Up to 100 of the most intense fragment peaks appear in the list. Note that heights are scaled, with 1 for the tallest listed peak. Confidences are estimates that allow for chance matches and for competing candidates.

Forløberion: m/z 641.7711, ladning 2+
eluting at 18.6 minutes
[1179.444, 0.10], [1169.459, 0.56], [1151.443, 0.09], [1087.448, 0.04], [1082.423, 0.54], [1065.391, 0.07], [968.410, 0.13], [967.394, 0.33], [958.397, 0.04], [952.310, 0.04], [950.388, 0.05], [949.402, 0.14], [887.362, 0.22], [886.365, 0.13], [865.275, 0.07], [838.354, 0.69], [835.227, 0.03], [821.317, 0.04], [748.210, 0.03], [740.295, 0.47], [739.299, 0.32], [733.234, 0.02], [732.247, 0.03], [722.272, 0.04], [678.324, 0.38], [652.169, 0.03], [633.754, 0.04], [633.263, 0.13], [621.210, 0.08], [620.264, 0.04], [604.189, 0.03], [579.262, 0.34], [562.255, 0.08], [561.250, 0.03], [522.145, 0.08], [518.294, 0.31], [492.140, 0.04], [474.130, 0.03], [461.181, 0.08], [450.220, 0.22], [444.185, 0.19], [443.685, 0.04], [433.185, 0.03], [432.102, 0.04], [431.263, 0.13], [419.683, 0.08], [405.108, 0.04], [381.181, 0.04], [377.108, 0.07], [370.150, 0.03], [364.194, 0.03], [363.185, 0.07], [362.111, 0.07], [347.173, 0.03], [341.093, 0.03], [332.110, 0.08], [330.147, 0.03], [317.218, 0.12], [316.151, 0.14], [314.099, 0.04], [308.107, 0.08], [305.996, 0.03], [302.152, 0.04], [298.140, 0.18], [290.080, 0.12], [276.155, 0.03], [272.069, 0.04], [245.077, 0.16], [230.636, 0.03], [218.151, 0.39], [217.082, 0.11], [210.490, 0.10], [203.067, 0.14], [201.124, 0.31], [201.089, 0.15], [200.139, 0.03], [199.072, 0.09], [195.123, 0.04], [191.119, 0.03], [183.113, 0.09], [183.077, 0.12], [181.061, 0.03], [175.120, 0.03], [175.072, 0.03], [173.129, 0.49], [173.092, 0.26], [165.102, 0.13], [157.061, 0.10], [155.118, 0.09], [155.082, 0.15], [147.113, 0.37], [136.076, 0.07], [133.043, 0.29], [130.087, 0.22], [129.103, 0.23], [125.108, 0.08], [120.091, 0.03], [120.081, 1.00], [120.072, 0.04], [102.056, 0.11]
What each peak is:
102.056  imm(E)
129.103  y1-H2O
130.087  y1-NH3
133.043  imm(C(cam))
147.113  y1
173.129  a2
175.072  int SD-CO
183.113  b2-H2O
200.139  y2-H2O
201.124  b2
203.067  int SD
217.082  int DE-CO
218.151  y2
245.077  int DE
272.069  int EC(+57.02)-H2O
290.080  int EC(+57.02)
298.140  b3-H2O
314.099  int SDE-H2O
316.151  b3
317.218  y3
332.110  int SDE
362.111  int C(+57.02)SN
405.108  int DEC(+57.02)
419.683  y7++
431.263  y4
461.181  int C(+57.02)SNV
492.140  int SDEC(+57.02)
518.294  y5
522.145  int C(+57.02)C(+57.02)SN
633.263  p-NH3++
678.324  y6
838.354  y7
967.394  y8
1065.391  b9
1082.423  y9
1151.443  y10-H2O
1169.459  y10
Match: LSDEC(+57.02)C(+57.02)SNVAK (0.99)
PTMs: carbamidomethylation on C5 and carbamidomethylation on C6; Molecular formula: C49H83N15O21S2; Precursor error: -4.1 ppm; Backbone bonds with an ion: 10 of 10; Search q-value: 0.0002; Residues the ladder does not order: none

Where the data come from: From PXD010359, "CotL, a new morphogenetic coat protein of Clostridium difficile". The sample analysed here came from Clostridioides difficile 630. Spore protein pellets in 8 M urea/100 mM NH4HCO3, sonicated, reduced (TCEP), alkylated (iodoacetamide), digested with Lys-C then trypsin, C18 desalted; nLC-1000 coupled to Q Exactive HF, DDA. Experimental condition: strain: 630; material: spores; extract: total spore proteins, urea 8 M. Proteins were cut into peptides with trypsin. Note that the data were acquired on Q Exactive HF with HCD fragmentation.